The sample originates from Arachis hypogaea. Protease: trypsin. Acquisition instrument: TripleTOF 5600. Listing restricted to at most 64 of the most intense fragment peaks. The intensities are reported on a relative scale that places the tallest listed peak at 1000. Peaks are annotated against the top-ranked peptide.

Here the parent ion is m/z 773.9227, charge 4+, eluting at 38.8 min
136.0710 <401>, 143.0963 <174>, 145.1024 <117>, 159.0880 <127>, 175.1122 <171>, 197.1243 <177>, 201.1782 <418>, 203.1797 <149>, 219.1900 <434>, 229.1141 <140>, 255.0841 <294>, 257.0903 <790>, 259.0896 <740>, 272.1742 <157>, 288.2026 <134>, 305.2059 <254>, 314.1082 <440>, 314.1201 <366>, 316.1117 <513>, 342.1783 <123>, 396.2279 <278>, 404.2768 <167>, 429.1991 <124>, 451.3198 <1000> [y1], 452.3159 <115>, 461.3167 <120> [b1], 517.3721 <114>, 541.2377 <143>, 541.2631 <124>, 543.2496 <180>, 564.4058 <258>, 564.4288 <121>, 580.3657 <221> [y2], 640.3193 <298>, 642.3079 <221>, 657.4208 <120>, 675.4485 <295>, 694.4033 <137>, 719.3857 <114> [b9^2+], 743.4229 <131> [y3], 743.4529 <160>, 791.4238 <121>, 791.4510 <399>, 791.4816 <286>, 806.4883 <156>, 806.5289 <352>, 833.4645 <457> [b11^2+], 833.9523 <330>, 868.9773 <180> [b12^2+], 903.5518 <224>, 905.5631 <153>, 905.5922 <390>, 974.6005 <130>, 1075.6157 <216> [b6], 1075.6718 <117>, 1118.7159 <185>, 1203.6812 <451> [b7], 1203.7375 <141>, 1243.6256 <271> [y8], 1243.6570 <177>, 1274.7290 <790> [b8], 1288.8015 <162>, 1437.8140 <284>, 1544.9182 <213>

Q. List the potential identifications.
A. (itraq8)-RPLQFEQAYLDALPSANMYEK(itraq8) [0.99]

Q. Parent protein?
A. peptidylprolyl isomerase (Ahy_A01g004005, A0A445EUW6), residues 31 to 51.

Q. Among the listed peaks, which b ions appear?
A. b1, b6, b7, b8, b9, b11 and b12.

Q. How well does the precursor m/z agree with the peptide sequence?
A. The calculated m/z comes out at 773.9138, for an error of +11.5 ppm.